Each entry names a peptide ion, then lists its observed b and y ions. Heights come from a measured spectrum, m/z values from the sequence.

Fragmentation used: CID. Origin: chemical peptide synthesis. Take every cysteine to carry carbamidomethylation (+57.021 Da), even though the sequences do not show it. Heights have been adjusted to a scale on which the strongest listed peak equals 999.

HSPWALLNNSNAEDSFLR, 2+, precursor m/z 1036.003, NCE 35
(288.203, 1) y2
(322.151, 2) b3
(435.271, 26) y3
(508.230, 27) b4
(517.264, 20) b9(2+)
(522.303, 400) y4
(560.780, 3) b10(2+)
(576.768, 1) y10(2+)
(579.267, 46) b5
(617.802, 3) b11(2+)
(633.789, 6) y11(2+)
(637.330, 130) y5
(653.320, 5) b12(2+)
(690.331, 9) y12(2+)
(692.352, 63) b6
(766.373, 112) y6
(775.355, 9) b14(2+)
(782.392, 19) y14(2+)
(805.436, 125) b7
(818.871, 9) b15(2+)
(837.410, 90) y7
(875.431, 24) y15(2+)
(892.405, 8) b16(2+)
(919.478, 92) b8
(923.958, 999) y16(2+)
(948.947, 9) b17(2+)
(951.453, 123) y8
(967.474, 228) y17(2+)
(1038.485, 49) y9
(1120.553, 23) b10
(1152.528, 254) y10
(1234.596, 21) b11
(1266.571, 602) y11
(1305.633, 63) b12
(1379.655, 453) y12
(1434.676, 59) b13
(1492.739, 244) y13
(1549.703, 199) b14
(1563.776, 174) y14
(1636.735, 14) b15
(1749.855, 28) y15
(1783.803, 10) b16
(1846.908, 416) y16
(1896.887, 50) b17

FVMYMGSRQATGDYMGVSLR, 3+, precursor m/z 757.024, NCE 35
(247.144, 127) b2
(266.166, 89) y5(2+)
(288.203, 165) y2
(331.686, 141) y6(2+)
(375.235, 402) y3
(378.185, 92) b3
(413.218, 75) y7(2+)
(474.303, 178) y4
(499.242, 84) y9(2+)
(531.325, 999) y5
(541.248, 264) b4
(549.766, 183) y10(2+)
(550.754, 351) b9(2+)
(585.285, 219) y11(2+)
(586.273, 452) b10(2+)
(636.797, 614) b11(2+)
(649.314, 192) y12(2+)
(662.365, 539) y6
(665.308, 380) b12(2+)
(672.288, 564) b5
(722.821, 406) b13(2+)
(727.364, 453) y13(2+)
(729.310, 757) b6
(770.880, 263) y14(2+)
(799.391, 483) y15(2+)
(816.342, 80) b7
(825.429, 492) y7
(869.873, 138) b15(2+)
(898.384, 261) b16(2+)
(940.456, 415) y8
(946.443, 871) y17(2+)
(947.918, 445) b17(2+)
(991.434, 207) b18(2+)
(997.477, 684) y9
(1011.963, 596) y18(2+)
(1047.976, 442) b19(2+)
(1061.498, 58) y19(2+)
(1098.525, 481) y10
(1100.502, 202) b9
(1169.562, 77) y11
(1171.539, 158) b10
(1272.586, 61) b11
(1329.608, 28) b12
(1444.635, 18) b13
(1453.722, 25) y13
(1540.754, 10) y14

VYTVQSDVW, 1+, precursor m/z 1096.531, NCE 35
(364.187, 17) b3
(419.193, 6) y3
(463.255, 28) b4
(506.225, 4) y4
(591.314, 82) b5
(634.283, 114) y5
(678.346, 30) b6
(733.352, 42) y6
(793.373, 338) b7
(834.399, 40) y7
(892.441, 999) b8
(997.463, 5) y8

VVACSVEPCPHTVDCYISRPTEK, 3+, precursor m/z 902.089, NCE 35
(270.181, 4) b3
(276.155, 1) y2
(359.198, 14) y6(2+)
(377.203, 3) y3
(430.212, 15) b4
(474.256, 12) y4
(497.272, 49) y8(2+)
(517.244, 23) b5
(577.287, 50) y9(2+)
(616.312, 38) b6
(618.779, 5) b11(2+)
(630.357, 5) y5
(669.302, 11) b12(2+)
(684.335, 24) y11(2+)
(717.389, 24) y6
(734.859, 12) y12(2+)
(745.355, 81) b7
(776.350, 19) b14(2+)
(803.388, 19) y13(2+)
(830.473, 37) y7
(842.408, 19) b8
(851.914, 63) y14(2+)
(856.365, 41) b15(2+)
(937.897, 6) b16(2+)
(980.456, 999) y16(2+)
(993.536, 7) y8
(994.439, 7) b17(2+)
(1002.438, 10) b9
(1044.978, 392) y17(2+)
(1094.512, 244) y18(2+)
(1099.491, 20) b10
(1116.006, 15) b19(2+)
(1138.028, 384) y19(2+)
(1153.567, 25) y9
(1164.532, 78) b20(2+)
(1218.043, 163) y20(2+)
(1236.550, 6) b11
(1253.562, 260) y21(2+)
(1268.594, 8) y10
(1279.577, 11) b22(2+)
(1303.096, 8) y22(2+)
(1337.598, 8) b12
(1367.662, 3) y11
(1436.666, 6) b13
(1551.693, 9) b14
(1959.905, 1) y16

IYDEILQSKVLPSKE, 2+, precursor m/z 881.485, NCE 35
(276.155, 38) y2
(277.155, 15) b2
(363.187, 42) y3
(392.182, 40) b3
(444.263, 3) y8(2+)
(460.240, 580) y4
(521.224, 117) b4
(564.835, 7) y10(2+)
(573.324, 208) y5
(595.327, 2) b10(2+)
(621.377, 18) y11(2+)
(634.308, 110) b5
(672.393, 68) y6
(685.898, 75) y12(2+)
(700.395, 10) b12(2+)
(743.412, 111) y13(2+)
(747.392, 74) b6
(800.488, 93) y7
(807.959, 25) b14(2+)
(824.943, 57) y14(2+)
(887.520, 82) y8
(962.483, 65) b8
(1015.578, 168) y9
(1090.578, 64) b9
(1128.662, 311) y10
(1189.646, 280) b10
(1241.746, 69) y11
(1302.730, 999) b11
(1370.789, 19) y12
(1399.783, 19) b12
(1485.816, 35) y13
(1486.815, 65) b13
(1614.910, 2) b14
(1648.879, 1) y14

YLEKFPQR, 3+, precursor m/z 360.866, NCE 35
(175.119, 9) y1
(200.619, 1) y3(2+)
(267.650, 1) b4(2+)
(274.153, 21) y4(2+)
(277.155, 214) b2
(303.178, 16) y2
(338.200, 1) y5(2+)
(341.184, 12) b5(2+)
(389.710, 2) b6(2+)
(400.230, 140) y3
(402.722, 999) y6(2+)
(406.197, 14) b3
(453.740, 1) b7(2+)
(459.264, 608) y7(2+)
(534.292, 7) b4
(547.299, 87) y4
(675.394, 7) y5
(681.361, 7) b5
(778.413, 1) b6
(804.436, 1) y6

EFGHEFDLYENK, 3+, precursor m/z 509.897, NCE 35
(147.113, 1) y1
(195.603, 1) y3(2+)
(236.103, 3) b4(2+)
(261.156, 49) y2
(277.118, 207) b2
(277.134, 207) y4(2+)
(333.676, 223) y5(2+)
(334.140, 223) b3
(374.158, 16) b6(2+)
(390.198, 453) y3
(391.190, 136) y6(2+)
(431.672, 7) b7(2+)
(471.199, 18) b4
(488.214, 78) b8(2+)
(529.245, 11) y8(2+)
(553.262, 999) y4
(569.746, 21) b9(2+)
(597.775, 8) y9(2+)
(600.241, 9) b5
(626.286, 71) y10(2+)
(634.267, 10) b10(2+)
(666.346, 204) y5
(691.288, 4) b11(2+)
(699.820, 5) y11(2+)
(747.310, 6) b6
(781.373, 69) y6
(862.337, 9) b7
(975.421, 4) b8

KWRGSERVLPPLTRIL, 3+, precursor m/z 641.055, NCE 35
(201.147, 6) y3(2+)
(236.145, 5) b3(2+)
(245.186, 30) y2
(308.172, 26) b5(2+)
(308.213, 26) y5(2+)
(315.182, 17) b2
(356.739, 57) y6(2+)
(372.693, 23) b6(2+)
(401.287, 24) y3
(405.266, 272) y7(2+)
(450.744, 408) b7(2+)
(461.808, 41) y8(2+)
(471.283, 124) b3
(500.278, 125) b8(2+)
(502.335, 86) y4
(511.342, 61) y9(2+)
(528.304, 101) b4
(556.820, 294) b9(2+)
(589.393, 603) y10(2+)
(605.346, 148) b10(2+)
(615.336, 127) b5
(615.419, 127) y5
(653.873, 40) b11(2+)
(653.914, 40) y11(2+)
(697.430, 110) y12(2+)
(710.415, 426) b12(2+)
(712.472, 333) y6
(725.941, 563) y13(2+)
(744.379, 298) b6
(760.938, 86) b13(2+)
(803.991, 112) y14(2+)
(809.524, 999) y7
(838.989, 88) b14(2+)
(895.531, 161) b15(2+)
(900.480, 102) b7
(922.608, 194) y8
(999.548, 6) b8
(1021.677, 234) y9
(1112.632, 15) b9
(1177.778, 3) y10
(1520.870, 1) b13

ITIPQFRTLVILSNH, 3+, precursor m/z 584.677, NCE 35
(215.139, 26) b2
(270.120, 14) y2
(292.164, 11) y5(2+)
(328.223, 9) b3
(341.698, 15) y6(2+)
(357.152, 65) y3
(398.240, 52) y7(2+)
(425.276, 14) b4
(470.236, 92) y4
(479.279, 30) b8(2+)
(526.814, 97) y9(2+)
(535.821, 135) b9(2+)
(553.334, 32) b5
(585.356, 1) b10(2+)
(600.348, 10) y10(2+)
(641.898, 68) b11(2+)
(664.378, 106) y11(2+)
(682.388, 89) y6
(698.440, 74) b12(2+)
(700.403, 7) b6
(712.904, 999) y12(2+)
(741.956, 32) b13(2+)
(769.446, 364) y13(2+)
(795.472, 19) y7
(798.977, 25) b14(2+)
(819.970, 103) y14(2+)
(856.504, 7) b7
(896.520, 3) y8
(957.552, 9) b8
(1052.621, 1) y9
(1070.636, 14) b9
(1169.704, 10) b10
(1199.690, 1) y10
(1282.788, 1) b11
(1327.748, 1) y11

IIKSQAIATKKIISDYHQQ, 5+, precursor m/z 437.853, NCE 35
(147.076, 163) y1
(178.139, 2) b3(2+)
(206.601, 4) y3(2+)
(227.175, 217) b2
(275.135, 112) y2
(285.684, 12) b5(2+)
(288.132, 90) y4(2+)
(321.203, 69) b6(2+)
(352.225, 40) b10(3+)
(355.270, 68) b3
(377.745, 122) b7(2+)
(377.865, 122) y9(3+)
(389.162, 171) y6(2+)
(394.924, 169) b11(3+)
(412.194, 999) y3
(420.563, 103) y10(3+)
(432.618, 7) b12(3+)
(442.302, 20) b4
(445.704, 42) y7(2+)
(454.245, 123) y11(3+)
(470.313, 77) b13(3+)
(477.925, 130) y12(3+)
(499.324, 105) b14(3+)
(502.246, 102) y8(2+)
(537.666, 554) b15(3+)
(539.298, 415) y14(3+)
(566.293, 58) y9(2+)
(570.361, 83) b5
(575.257, 366) y4
(591.882, 239) b11(2+)
(592.021, 239) b16(3+)
(610.995, 419) y16(3+)
(637.707, 842) b17(3+)
(641.398, 212) b6
(648.424, 407) b12(2+)
(653.693, 176) y17(3+)
(680.393, 78) b18(3+)
(690.284, 169) y5
(691.388, 75) y18(3+)
(704.966, 9) b13(2+)
(716.383, 116) y12(2+)
(754.482, 36) b7
(777.316, 108) y6
(805.996, 11) b15(2+)
(808.444, 13) y14(2+)
(825.519, 12) b8
(887.527, 22) b16(2+)
(890.400, 12) y7
(926.567, 3) b9
(1003.484, 3) y8

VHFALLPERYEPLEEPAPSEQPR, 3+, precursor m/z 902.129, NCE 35
(265.140, 1) y4(2+)
(272.172, 10) y2
(341.208, 6) b6(2+)
(357.182, 29) y6(2+)
(384.203, 115) b3
(392.701, 11) y7(2+)
(400.230, 13) y3
(441.227, 84) y8(2+)
(454.255, 1) b8(2+)
(455.240, 47) b4
(505.749, 2) y9(2+)
(529.273, 11) y4
(532.306, 8) b9(2+)
(568.324, 173) b5
(570.270, 9) y10(2+)
(613.838, 10) b10(2+)
(616.305, 15) y5
(626.812, 6) y11(2+)
(675.338, 180) y12(2+)
(678.359, 132) b11(2+)
(681.408, 441) b6
(713.358, 238) y6
(726.885, 40) b12(2+)
(778.461, 6) b7
(783.427, 91) b13(2+)
(784.395, 67) y7
(821.391, 10) y14(2+)
(847.949, 262) b14(2+)
(881.448, 708) y8
(907.504, 1) b8
(912.470, 217) b15(2+)
(960.996, 37) b16(2+)
(963.963, 22) y16(2+)
(996.515, 175) b17(2+)
(1010.490, 126) y9
(1012.490, 932) y17(2+)
(1063.605, 9) b9
(1069.032, 393) y18(2+)
(1125.574, 299) y19(2+)
(1139.533, 91) y10
(1153.079, 30) b20(2+)
(1161.092, 367) y20(2+)
(1217.108, 48) b21(2+)
(1226.668, 39) b10
(1234.626, 999) y21(2+)
(1252.617, 16) y11
(1349.670, 80) y12
(1355.711, 177) b11
(1478.712, 1) y13
(1565.848, 8) b13
(1694.890, 19) b14
(1797.877, 1) y15
(1823.933, 39) b15
(1992.023, 1) b17